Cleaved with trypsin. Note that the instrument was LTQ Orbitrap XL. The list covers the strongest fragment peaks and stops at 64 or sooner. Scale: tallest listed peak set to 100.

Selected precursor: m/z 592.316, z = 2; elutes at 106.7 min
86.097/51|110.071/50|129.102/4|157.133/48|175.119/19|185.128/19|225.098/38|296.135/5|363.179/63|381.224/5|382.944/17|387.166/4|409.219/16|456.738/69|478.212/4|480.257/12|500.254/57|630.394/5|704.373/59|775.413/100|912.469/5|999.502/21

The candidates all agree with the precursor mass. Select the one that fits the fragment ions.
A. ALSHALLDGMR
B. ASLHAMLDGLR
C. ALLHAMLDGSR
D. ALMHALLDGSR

A - ALSHALLDGMR. Ion matches (b and y): 12 for A, 7 for B, 4 for C and 4 for D.

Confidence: fairly confident, 85%
Runners-up: ALSHALIDGMR (doubtful, 15%)
Explained peaks, taking the likeliest candidate:
175.12	y1+
363.18	y3+
478.21	y4+
704.37	y6+
775.41	y7+
912.47	y8+
456.74	y8++
999.50	y9+
500.25	y9++
185.13	b2+
409.22	b4+
480.26	b5+
157.13	a2+
381.22	a4+
225.10	int(SH)
296.14	int(SHA)
86.10	imm. L/I
110.07	imm. H